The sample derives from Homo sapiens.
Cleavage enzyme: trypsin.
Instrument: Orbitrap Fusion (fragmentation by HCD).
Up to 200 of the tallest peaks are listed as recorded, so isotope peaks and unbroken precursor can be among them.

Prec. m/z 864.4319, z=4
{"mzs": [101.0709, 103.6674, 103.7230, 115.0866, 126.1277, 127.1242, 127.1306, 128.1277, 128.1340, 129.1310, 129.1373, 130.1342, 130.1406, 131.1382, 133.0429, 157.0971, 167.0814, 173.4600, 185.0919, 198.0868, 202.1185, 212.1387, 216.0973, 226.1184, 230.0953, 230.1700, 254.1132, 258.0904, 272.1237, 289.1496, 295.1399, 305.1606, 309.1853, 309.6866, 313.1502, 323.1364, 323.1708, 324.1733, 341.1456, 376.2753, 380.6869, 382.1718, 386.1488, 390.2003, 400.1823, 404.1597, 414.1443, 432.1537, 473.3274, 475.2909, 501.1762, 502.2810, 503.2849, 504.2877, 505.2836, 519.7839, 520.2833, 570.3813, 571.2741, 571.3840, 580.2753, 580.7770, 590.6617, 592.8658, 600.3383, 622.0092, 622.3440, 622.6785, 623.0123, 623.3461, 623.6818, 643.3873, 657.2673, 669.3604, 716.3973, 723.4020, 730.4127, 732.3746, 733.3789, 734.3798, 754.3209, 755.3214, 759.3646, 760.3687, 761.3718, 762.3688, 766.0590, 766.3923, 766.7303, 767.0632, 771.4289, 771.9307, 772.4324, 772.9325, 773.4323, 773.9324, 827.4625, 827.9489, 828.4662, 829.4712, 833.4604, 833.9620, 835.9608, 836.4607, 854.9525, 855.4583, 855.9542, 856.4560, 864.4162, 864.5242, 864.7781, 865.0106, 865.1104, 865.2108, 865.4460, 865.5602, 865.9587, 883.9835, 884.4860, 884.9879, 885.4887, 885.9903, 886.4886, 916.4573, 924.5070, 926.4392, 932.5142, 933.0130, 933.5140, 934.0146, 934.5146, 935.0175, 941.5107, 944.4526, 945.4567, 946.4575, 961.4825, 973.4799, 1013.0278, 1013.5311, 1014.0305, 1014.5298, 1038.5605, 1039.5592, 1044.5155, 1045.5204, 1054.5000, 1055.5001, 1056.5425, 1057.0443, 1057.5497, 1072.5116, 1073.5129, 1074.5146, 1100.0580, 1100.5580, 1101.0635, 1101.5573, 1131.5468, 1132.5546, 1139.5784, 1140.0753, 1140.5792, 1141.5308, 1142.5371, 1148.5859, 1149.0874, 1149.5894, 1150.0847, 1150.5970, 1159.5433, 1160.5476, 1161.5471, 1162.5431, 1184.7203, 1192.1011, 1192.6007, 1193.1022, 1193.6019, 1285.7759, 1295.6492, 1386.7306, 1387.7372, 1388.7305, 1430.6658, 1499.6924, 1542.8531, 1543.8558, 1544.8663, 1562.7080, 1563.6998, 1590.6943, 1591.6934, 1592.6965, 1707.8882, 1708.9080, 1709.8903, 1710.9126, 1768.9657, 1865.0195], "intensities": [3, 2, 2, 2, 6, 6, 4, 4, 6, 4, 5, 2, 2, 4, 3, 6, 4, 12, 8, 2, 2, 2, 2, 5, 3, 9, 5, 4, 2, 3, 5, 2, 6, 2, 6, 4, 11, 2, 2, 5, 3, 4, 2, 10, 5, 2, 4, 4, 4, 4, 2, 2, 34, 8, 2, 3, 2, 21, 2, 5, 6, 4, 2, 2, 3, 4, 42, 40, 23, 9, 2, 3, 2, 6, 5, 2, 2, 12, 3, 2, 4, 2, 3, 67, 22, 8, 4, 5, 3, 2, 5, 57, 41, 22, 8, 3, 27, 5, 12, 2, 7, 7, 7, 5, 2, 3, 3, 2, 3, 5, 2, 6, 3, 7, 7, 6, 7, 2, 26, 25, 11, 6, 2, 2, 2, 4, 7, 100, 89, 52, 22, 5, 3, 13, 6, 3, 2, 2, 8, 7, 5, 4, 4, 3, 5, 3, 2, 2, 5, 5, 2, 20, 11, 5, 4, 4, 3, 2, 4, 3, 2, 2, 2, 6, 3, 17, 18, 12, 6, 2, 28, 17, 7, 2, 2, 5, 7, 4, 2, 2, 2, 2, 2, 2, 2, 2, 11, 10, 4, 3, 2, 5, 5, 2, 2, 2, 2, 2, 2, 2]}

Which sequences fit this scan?
[TMT6plex]-C[Carbamidomethyl]LPC[Carbamidomethyl]PSQSPSSC[Carbamidomethyl]PPQPC[Carbamidomethyl]TK[TMT6plex]PC[Carbamidomethyl]PPK[TMT6plex]
Estimated confidence: confident, 99%
Next best: -

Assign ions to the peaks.
376.28 = y1, 473.33 = y2, 570.38 = y3, 730.41 = y4, 827.46 = y5, 1184.72 = y6, 592.87 = y6++, 1285.78 = y7, 643.39 = y7++, 723.40 = y8++, 1542.85 = y9, 771.93 = y9++, 835.96 = y10++, 884.49 = y11++, 1865.02 = y12, 933.01 = y12++, 622.34 = y12+++, 1013.03 = y13++, 1056.54 = y14++, 1100.06 = y15++, 1148.59 = y16++, 766.06 = y16+++, 1192.10 = y17++, 390.20 = b1, 503.28 = b2, 600.34 = b3, 760.37 = b4, 944.45 = b6, 1072.51 = b7, 1159.54 = b8, 1430.67 = b11, 1590.69 = b12, 924.51 = y12-NH3++, 1139.58 = y16-H2O++, 926.44 = b6-H2O, 1054.50 = b7-H2O, 1141.53 = b8-H2O, 475.29 = a2, 732.37 = a4, 916.46 = a6, 1044.52 = a7, 1131.55 = a8, 157.10 = int PS-CO, 167.08 = int PS-H2O, 185.09 = int PS, 198.09 = int SQ-H2O, 216.10 = int SQ, 226.12 = int PQ, 230.10 = int PC[Carbamidomethyl]-CO, 254.11 = int SPS-H2O, 258.09 = int PC[Carbamidomethyl], 272.12 = int SPS, 295.14 = int PSQ-H2O, 313.15 = int PSQ, 323.17 = int PPQ, 386.15 = int QPC[Carbamidomethyl], 400.18 = int PSQS, 432.15 = int PSSC[Carbamidomethyl], 657.27 = int PC[Carbamidomethyl]PSQS, 716.40 = int PC[Carbamidomethyl]TK[TMT6plex], 941.51 = int PQPC[Carbamidomethyl]TK[TMT6plex], 973.48 = int PC[Carbamidomethyl]TK[TMT6plex]PC[Carbamidomethyl], 101.07 = immonium Q, 133.04 = immonium C(cam), 230.17 = cleaved tag, 126.13 = tag reporter, 127.12 = tag reporter, 127.13 = tag reporter, 128.13 = tag reporter, 128.13 = tag reporter, 129.13 = tag reporter, 129.14 = tag reporter, 130.13 = tag reporter, 130.14 = tag reporter, 131.14 = tag reporter, 324.17 = int PPQ iso1, 504.29 = b2 iso1, 571.38 = y3 iso1, 622.68 = y12+++ iso1, 623.01 = y12+++ iso2, 623.35 = y12+++ iso3, 733.38 = a4 iso1, 734.38 = a4 iso2, 761.37 = b4 iso1, 762.37 = b4 iso2, 766.39 = y16+++ iso1, 766.73 = y16+++ iso2, 767.06 = y16+++ iso3, 772.43 = y9++ iso1, 772.93 = y9++ iso2, 773.43 = y9++ iso3, 828.47 = y5 iso1, 829.47 = y5 iso2, 836.46 = y10++ iso1, 884.99 = y11++ iso1, 885.49 = y11++ iso2, 885.99 = y11++ iso3, 933.51 = y12++ iso1, 934.01 = y12++ iso2, 934.51 = y12++ iso3, 945.46 = b6 iso1, 946.46 = b6 iso2, 1013.53 = y13++ iso1, 1014.03 = y13++ iso2, 1014.53 = y13++ iso3, 1045.52 = a7 iso1, 1055.50 = b7-H2O iso1, 1057.04 = y14++ iso1, 1057.55 = y14++ iso2, 1073.51 = b7 iso1, 1074.51 = b7 iso2, 1100.56 = y15++ iso1, 1101.06 = y15++ iso2, 1101.56 = y15++ iso3, 1132.55 = a8 iso1, 1140.08 = y16-H2O++ iso1, 1140.58 = y16-H2O++ iso2, 1142.54 = b8-H2O iso1, 1149.09 = y16++ iso1, 1149.59 = y16++ iso2, 1150.08 = y16++ iso3, 1160.55 = b8 iso1, 1161.55 = b8 iso2, 1162.54 = b8 iso3, 1192.60 = y17++ iso1, 1193.10 = y17++ iso2, 1193.60 = y17++ iso3, 1543.86 = y9 iso1, 1544.87 = y9 iso2, 1591.69 = b12 iso1, 1592.70 = b12 iso2

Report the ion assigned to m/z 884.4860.
m/z 884.4860, ion y11++, the last 11 residues (PQPCTKPCPPK), charge 2+.

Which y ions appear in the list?
y1, y2, y3, y4, y5, y6, y7, y8, y9, y10, y11, y12, y13, y14, y15, y16 and y17.